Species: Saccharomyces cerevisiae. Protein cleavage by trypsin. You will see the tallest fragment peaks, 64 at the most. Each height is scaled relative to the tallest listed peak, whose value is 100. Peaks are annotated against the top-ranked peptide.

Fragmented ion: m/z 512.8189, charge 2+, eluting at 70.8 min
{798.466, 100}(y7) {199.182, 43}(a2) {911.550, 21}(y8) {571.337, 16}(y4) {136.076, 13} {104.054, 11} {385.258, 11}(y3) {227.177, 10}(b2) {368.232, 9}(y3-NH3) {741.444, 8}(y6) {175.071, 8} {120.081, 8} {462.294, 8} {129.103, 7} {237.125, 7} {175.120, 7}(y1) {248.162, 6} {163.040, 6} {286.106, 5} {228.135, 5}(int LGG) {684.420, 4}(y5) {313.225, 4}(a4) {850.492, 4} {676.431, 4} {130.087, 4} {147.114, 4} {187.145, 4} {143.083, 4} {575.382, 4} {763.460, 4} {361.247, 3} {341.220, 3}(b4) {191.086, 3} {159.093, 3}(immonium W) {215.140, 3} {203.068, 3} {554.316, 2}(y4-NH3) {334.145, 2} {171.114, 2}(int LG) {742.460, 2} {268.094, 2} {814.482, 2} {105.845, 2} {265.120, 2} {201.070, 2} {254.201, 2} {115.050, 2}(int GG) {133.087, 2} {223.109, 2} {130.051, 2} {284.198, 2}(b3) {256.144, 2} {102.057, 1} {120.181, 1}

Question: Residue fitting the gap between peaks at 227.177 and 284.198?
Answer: Spacing 57.021 -> glycine (G), residue mass 57.021.

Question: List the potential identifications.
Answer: {"ILGGLWPIR": "secure, 99%"}

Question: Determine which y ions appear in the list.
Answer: y1, y3, y4, y5, y6, y7 and y8.

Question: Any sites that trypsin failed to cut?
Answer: The peptide contains none.

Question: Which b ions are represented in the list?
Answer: b2, b3 and b4.

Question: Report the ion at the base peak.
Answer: At m/z 798.466 the ion is y7, which denotes the last 7 residues (GGLWPIR), charge 1+.